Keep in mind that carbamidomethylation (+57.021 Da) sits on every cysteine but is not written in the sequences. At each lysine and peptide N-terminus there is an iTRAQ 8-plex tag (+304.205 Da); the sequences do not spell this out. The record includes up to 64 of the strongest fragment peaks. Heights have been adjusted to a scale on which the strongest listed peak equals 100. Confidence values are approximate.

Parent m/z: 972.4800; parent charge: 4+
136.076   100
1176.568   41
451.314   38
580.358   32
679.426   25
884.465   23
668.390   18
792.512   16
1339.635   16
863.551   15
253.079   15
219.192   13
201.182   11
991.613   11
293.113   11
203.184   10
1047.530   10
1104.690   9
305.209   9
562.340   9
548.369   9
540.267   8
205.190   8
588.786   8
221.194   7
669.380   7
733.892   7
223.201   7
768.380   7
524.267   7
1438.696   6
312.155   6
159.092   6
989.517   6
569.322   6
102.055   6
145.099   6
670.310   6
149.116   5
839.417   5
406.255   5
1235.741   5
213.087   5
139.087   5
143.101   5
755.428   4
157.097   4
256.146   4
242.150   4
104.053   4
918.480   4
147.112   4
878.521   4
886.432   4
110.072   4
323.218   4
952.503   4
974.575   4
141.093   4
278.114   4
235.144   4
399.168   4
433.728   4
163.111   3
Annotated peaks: 102.06: immonium E | 104.05: immonium M | 136.08: immonium Y | 157.10: int VG | 242.15: int LQ | 278.11: int GGY | 293.11: int EY | 305.21: cleaved tag | 406.26: b1 | 451.31: y1 | 562.34: y2-H2O | 569.32: b2 | 580.36: y2 | 668.39: b3 | 679.43: y3 | 755.43: b4 | 792.51: y4 | 863.55: y5 | 884.47: b5 | 974.58: y6-NH3 | 991.61: y6 | 1047.53: b6 | 1104.69: y7 | 1176.57: b7 | 1235.74: y8 | 1339.64: b8 | 1438.70: b9
Hits:
- TYVSEYEYVGGYYGACNEELMLQALVEK 99%
Mods: only the fixed ones
Molecular formula: C161[13C]14H264N38[15N]2O55S2
Calculated mass: 3885.8943 Da
Precursor error: -0.9 ppm
Bond coverage: 17 of 27
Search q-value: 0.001
Observed mass: 3885.891 Da

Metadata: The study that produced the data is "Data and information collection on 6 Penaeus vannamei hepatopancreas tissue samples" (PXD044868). Source organism: Penaeus vannamei. Conditions of this sample: material: hepatopancreas; treatment: white spot syndrome virus infection; time: 12 h post infection. Digestion enzyme: trypsin. Instrument used: Q Exactive HF.